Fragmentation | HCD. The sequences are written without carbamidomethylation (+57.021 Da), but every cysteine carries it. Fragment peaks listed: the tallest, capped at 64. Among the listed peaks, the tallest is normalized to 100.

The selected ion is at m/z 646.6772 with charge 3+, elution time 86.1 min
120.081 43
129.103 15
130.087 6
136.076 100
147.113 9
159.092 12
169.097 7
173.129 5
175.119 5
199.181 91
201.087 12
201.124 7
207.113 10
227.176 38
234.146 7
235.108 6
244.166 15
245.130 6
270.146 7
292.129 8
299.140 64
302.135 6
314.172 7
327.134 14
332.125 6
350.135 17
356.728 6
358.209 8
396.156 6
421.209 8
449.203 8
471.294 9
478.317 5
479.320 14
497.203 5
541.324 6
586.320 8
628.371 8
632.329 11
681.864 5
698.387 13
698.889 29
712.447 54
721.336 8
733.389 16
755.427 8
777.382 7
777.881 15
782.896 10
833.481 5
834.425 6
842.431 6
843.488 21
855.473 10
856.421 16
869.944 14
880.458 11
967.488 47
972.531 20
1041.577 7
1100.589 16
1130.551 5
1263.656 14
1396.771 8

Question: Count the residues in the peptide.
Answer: Residue count: 16.

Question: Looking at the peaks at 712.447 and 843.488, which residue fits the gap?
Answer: The gap amounts to 131.041; the matching residue is methionine (M) at residue mass 131.040.

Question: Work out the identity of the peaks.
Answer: y1 +K (147.113); y6 (712.447); y6²⁺ (356.728); y7 +M (843.488); y8 +E (972.531); y9 +Q (1100.589); y10 +Y (1263.656); y10²⁺ (632.329); y11²⁺ +V (681.864); y13²⁺ +SD (782.896); y14²⁺ +F (856.421); b2 +LL (227.176); y1-H2O (129.103); y1-NH3 (130.087); a2 (199.181); internal PA (169.097); internal FS-CO (207.113); internal FS (235.108); internal YQ (292.129); internal SDV (302.135); internal FSD-H2O (332.125); internal FSD (350.135); internal FSDV (449.203); imm. F (120.081); imm. Y (136.076)

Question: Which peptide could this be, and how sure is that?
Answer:
1. LLFSDVYQEMPAQLRK [99%]

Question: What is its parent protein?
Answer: 2-oxoisovalerate dehydrogenase subunit alpha, mitochondrial (BCKDHA, P12694), residues 407 to 422.

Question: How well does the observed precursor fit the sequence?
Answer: The calculated m/z is 646.6766, so the error is +0.9 ppm.

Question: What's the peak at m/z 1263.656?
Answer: Identity of m/z 1263.656: y10 - the last 10 residues (YQEMPAQLRK), charge 1+.